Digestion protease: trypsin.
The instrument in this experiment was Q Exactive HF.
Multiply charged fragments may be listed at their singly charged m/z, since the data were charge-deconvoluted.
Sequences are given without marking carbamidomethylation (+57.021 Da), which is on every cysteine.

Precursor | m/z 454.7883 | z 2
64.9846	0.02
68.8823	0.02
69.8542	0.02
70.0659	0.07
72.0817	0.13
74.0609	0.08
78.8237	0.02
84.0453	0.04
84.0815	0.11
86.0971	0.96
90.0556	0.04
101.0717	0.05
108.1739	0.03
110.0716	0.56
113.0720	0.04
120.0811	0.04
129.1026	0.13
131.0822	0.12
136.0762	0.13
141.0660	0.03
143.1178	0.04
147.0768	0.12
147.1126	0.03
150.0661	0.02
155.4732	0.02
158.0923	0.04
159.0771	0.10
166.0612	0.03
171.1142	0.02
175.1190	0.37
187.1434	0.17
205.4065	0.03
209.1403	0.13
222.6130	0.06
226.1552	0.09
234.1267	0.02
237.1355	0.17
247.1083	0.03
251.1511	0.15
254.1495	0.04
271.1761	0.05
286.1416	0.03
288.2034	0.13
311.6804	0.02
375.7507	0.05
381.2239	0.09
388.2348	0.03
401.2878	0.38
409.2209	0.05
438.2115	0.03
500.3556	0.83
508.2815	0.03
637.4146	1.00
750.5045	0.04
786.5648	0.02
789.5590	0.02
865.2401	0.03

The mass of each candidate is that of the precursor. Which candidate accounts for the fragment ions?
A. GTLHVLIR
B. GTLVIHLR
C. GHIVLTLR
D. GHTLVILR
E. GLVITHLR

Option A: GTLHVLIR.

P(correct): 99%
Matched peaks:
| m/z | ion |
|---|---|
| 72.08 | immonium V |
| 74.06 | immonium T |
| 86.10 | immonium L/I |
| 110.07 | immonium H |
| 131.08 | a2 |
| 141.07 | b2-H2O |
| 158.09 | y1-NH3 |
| 159.08 | b2 |
| 175.12 | y1 |
| 209.14 | internal-HV-CO |
| 237.14 | internal-HV |
| 251.15 | internal-LH |
| 254.15 | b3-H2O |
| 271.18 | y2-NH3 |
| 288.20 | y2 |
| 375.75 | y6++ |
| 381.22 | a4 |
| 401.29 | y3 |
| 409.22 | b4 |
| 500.36 | y4 |
| 508.28 | b5 |
| 637.41 | y5 |
| 750.50 | y6 |